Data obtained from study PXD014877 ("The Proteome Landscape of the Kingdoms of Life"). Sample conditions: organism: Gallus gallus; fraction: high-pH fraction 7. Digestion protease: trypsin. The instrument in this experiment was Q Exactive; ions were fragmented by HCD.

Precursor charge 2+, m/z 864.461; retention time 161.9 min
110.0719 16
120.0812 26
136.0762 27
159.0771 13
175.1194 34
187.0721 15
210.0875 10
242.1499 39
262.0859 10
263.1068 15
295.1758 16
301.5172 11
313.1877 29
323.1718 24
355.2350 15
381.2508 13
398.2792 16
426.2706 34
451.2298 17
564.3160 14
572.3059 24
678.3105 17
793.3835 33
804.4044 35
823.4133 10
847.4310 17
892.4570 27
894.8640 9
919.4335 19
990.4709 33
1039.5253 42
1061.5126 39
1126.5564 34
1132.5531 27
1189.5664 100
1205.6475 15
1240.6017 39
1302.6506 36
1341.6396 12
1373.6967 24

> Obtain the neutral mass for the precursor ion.
Neutral mass = 2 × (m/z − 1.00728) = 1726.907 Da.

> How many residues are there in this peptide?
Its length is 18 residues.

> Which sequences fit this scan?
GALLALGAAADGC[+57.0215]GELLR
Certainty: very strong, 99%
Competing matches: -

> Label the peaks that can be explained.
- y1 +R, 175.12
- y7, 804.40
- y8 +D, 919.43
- y9 +A, 990.47
- y10 +A, 1061.51
- y11 +A, 1132.55
- y12 +G, 1189.57
- y13 +L, 1302.65
- y14 +A, 1373.70
- b3 +GAL, 242.15
- b4 +L, 355.24
- b5 +A, 426.27
- a5, 398.28
- int AD-CO, 159.08
- int AD, 187.07
- int ALGA, 313.19
Probably mixed in: AM[+15.9949]GITNSFVNDIFER (2+), giving y3 451.23, y4 564.32, y6 793.38, y7 892.46, y8 1039.53, y9 1126.56, y10 1240.60, y11 1341.64